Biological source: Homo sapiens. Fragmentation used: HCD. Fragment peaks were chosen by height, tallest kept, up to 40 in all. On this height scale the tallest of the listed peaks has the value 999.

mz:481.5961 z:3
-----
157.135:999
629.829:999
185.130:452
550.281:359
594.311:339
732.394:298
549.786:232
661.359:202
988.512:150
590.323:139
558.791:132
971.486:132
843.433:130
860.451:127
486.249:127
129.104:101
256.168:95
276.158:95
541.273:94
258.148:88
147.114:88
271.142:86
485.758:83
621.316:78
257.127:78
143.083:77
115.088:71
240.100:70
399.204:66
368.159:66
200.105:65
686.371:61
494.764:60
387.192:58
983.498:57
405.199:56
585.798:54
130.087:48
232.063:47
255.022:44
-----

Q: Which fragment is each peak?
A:
147.114 → y1 +K
276.158 → y2 +E
405.199 → y3 +E
590.323 → y5 +GK
661.359 → y6 +A
732.394 → y7 +A
860.451 → y8 +Q
988.512 → y9 +Q
494.764 → y9(2+)
558.791 → y10(2+) +Q
594.311 → y11(2+) +A
629.829 → y12(2+) +A
686.371 → y13(2+) +L
185.130 → b2 +AL
256.168 → b3 +A
129.104 → y1-H2O
130.087 → y1-NH3
258.148 → y2-H2O
387.192 → y3-H2O
843.433 → y8-NH3
971.486 → y9-NH3
485.758 → y9-H2O(2+)
486.249 → y9-NH3(2+)
549.786 → y10-H2O(2+)
550.281 → y10-NH3(2+)
585.798 → y11-NH3(2+)
621.316 → y12-NH3(2+)
157.135 → a2
115.088 → int. AA-CO
143.083 → int. AA
200.105 → int. AQ
257.127 → int. QQ
271.142 → int. AAQ
399.204 → int. AAQQ

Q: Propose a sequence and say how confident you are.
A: ALAAQQQAAGKEEK (firm, 99%)

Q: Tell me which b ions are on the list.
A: b2 and b3.

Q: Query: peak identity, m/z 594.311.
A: The annotation at m/z 594.311 is y11(2+), which stands for the last 11 residues (AQQQAAGKEEK), charge 2+.